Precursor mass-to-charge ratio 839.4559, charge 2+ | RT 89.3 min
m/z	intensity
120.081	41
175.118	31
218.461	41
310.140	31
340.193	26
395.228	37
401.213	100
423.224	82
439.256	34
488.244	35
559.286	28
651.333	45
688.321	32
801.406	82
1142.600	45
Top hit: [Gln->pyro-Glu]-QTPLIDLLLEASPER
Probability: 99%
Modifications: cyclisation to pyroglutamate on the N-terminus
Chemical formula: C75H124N18O25
Error: -0.7 ppm
Matched intensity: 84%
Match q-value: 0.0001
Annotation:
120.081	41	?
175.118	31	y1
218.461	41	?
310.140	31	b3
340.193	26	?
395.228	37	a4
401.213	100	y3
423.224	82	b4
439.256	34	internal-PLID
488.244	35	y4
559.286	28	y5
651.333	45	b6
688.321	32	y6
801.406	82	y7
1142.600	45	y10

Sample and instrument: The specimen is from Mus musculus. Conditions of this sample: material: brain lysate; extract: RNA pulldown eluate (biotin elution). Proteolysis was carried out with trypsin. Measured on Q Exactive HF.